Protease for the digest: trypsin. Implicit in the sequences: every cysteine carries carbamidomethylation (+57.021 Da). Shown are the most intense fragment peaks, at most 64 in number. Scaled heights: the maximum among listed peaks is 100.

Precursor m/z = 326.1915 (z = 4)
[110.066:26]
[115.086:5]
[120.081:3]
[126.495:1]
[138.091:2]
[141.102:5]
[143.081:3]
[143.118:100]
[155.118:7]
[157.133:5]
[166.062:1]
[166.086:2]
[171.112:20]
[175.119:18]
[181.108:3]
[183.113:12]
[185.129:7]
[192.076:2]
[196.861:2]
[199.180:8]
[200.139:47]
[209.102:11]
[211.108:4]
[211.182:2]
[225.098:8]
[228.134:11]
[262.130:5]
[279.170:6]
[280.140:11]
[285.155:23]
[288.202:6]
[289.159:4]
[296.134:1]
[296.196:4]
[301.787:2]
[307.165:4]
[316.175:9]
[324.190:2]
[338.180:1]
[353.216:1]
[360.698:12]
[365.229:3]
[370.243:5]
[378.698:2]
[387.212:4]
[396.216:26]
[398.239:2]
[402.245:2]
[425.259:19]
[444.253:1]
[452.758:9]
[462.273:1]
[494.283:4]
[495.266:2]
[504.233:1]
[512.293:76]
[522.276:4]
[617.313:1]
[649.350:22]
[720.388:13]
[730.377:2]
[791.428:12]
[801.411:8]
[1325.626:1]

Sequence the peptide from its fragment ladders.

Precursor m/z 326.1915, charge 4+, neutral mass 1300.737 Da.

y series, C-terminal end first, starting from the mass of water plus a proton (19.018):
y1 175.119: +156.101 = R
y2 288.202: +113.083 = L/I
y3 425.259: +137.057 = H
y4 512.293: +87.034 = S
y5 649.350: +137.057 = H
y6 720.388: +71.038 = A
y7 791.428: +71.040 = A
From the end of the y ladder to the whole peptide (MH+): 510.32 = a stretch that the mass alone does not identify

Stepping through the b ions from the N-terminus, beginning from a proton (1.007):
b2 171.112: +170.105 = possibly A + V, or G + L/I (order not shown)
b3 285.155: +114.043 = N
b4 398.239: +113.084 = L/I

Between the cleavages of b 398.239 and y 791.428, by the precursor mass: 113.08 = L/I

Partial sequence: [gap 170.105]NLLAAHSHLR. Any L could be I.

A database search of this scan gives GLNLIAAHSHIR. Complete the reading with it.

The gap of 170.105 is GL, calculated 170.106.
Its calculated mass is 1300.736 Da, and the precursor gives 1300.737.

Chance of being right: 99%
Peak identities: {"115.086": "internal AA-CO", "143.081": "internal AA", "143.118": "a2", "157.133": "internal IA-CO", "171.112": "b2", "175.119": "y1", "181.108": "internal AH-CO", "185.129": "internal IA", "200.139": "internal LN-CO", "209.102": "internal AH", "225.098": "internal HS", "228.134": "internal LN", "280.140": "internal AAH", "285.155": "b3", "288.202": "y2", "296.134": "internal AHS", "316.175": "y5-H2O^2", "338.180": "internal SHI", "360.698": "y6^2", "370.243": "a4", "396.216": "y7^2", "398.239": "b4", "425.259": "y3", "452.758": "y8^2", "494.283": "y4-H2O", "495.266": "y4-NH3", "512.293": "y4", "649.350": "y5", "720.388": "y6", "791.428": "y7"}